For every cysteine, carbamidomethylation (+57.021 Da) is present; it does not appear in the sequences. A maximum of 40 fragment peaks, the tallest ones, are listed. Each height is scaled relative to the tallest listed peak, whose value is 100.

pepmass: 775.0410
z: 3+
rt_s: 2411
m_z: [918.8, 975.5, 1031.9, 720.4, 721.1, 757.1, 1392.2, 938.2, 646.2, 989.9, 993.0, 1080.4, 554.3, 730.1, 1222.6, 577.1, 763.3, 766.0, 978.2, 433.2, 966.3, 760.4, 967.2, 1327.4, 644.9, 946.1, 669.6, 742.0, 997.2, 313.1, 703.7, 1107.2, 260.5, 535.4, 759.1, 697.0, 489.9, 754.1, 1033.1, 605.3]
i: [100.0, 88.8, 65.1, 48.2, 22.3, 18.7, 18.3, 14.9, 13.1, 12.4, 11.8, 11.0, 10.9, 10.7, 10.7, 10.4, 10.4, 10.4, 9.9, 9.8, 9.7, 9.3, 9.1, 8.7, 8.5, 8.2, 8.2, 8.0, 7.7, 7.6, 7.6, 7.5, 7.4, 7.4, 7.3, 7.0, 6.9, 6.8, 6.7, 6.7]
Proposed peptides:
1) YPIISIEDGLDEN[Deamidated]DWEGTKK - 90%
PTMs: deamidation on N13
Elemental formula: C103H155N23O38
Precursor error: +4.7 ppm
Intensity explained: 50%
Bonds covered: 9 of 19
Source protein: Enolase (eno, A0A2T5IN80)
Position in protein: 282-301
Observed mass: 2322.101 Da
Residues whose order the peaks leave open: Y1-P2, S5-E7, G9-L10, N13-E16, G17-K20
Annotated peaks: 433.2 is y4; 489.9 is y8++; 554.3 is y9++; 697.0 is y12++; 754.1 is y13++; 918.8 is y16++; 946.1 is b16++; 975.5 is y17++; 978.2 is y8; 1031.9 is y18++; 1107.2 is y9; 1222.6 is y10

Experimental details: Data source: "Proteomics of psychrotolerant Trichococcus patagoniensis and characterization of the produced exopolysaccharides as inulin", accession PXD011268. The origin of the sample is Trichococcus patagoniensis. Experimental condition: strain: DSM 18806T; material: cells; treatment: growth at 30 °C; extract: French press lysate, in-gel tryptic digest; fraction: gel slice b. Protease for the digest: trypsin. Fragment spectra were generated by CID and measured on LTQ Orbitrap. MS2 resolution: low (0.5 m/z tolerance).